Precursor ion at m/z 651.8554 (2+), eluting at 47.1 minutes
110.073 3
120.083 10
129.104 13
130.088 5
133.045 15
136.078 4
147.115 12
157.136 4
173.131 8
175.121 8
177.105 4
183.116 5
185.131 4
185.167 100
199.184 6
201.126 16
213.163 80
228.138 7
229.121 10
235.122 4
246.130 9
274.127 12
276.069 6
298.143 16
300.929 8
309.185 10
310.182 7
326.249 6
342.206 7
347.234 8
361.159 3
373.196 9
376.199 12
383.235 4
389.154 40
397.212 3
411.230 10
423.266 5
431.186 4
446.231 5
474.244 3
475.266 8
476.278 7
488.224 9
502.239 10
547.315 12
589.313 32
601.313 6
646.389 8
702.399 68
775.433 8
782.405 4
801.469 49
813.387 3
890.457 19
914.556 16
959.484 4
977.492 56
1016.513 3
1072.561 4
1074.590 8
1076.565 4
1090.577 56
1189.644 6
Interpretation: LDC(cam)LVINVSNR
Probability correct: 99%
Alternatives: none close
Modified residues: carbamidomethylation on C3; Calculated monoisotopic mass: 1301.6762 Da; Precursor mass error: +15.4 ppm; Explained intensity: 36%; Cleavages seen: 8 of 10; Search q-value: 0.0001; Precursor neutral mass: 1301.696 Da; Order not shown by the fragments: L1-D2, S9-N10
Peak assignments:
  133.045 Imm-C(cam)
  175.121 y_1
  201.126 a_2
  229.121 b_2
  326.249 internal LVI
  361.159 a_3
  373.196 internal C(cam)LV
  376.199 y_3
  389.154 b_3
  474.244 a_4
  475.266 y_4
  488.224 internal DC(cam)LV
  502.239 b_4
  589.313 y_5
  601.313 b_5
  702.399 y_6
  801.469 y_7
  914.556 y_8
  1074.590 y_9

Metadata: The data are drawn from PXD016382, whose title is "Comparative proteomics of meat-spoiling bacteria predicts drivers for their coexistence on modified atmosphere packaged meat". The sample: material: bacterial cells; medium: meat simulation medium; time: exponential growth phase. The peptides come from proteins digested with trypsin. Note that the data were acquired on Q Exactive HF-X with HCD fragmentation.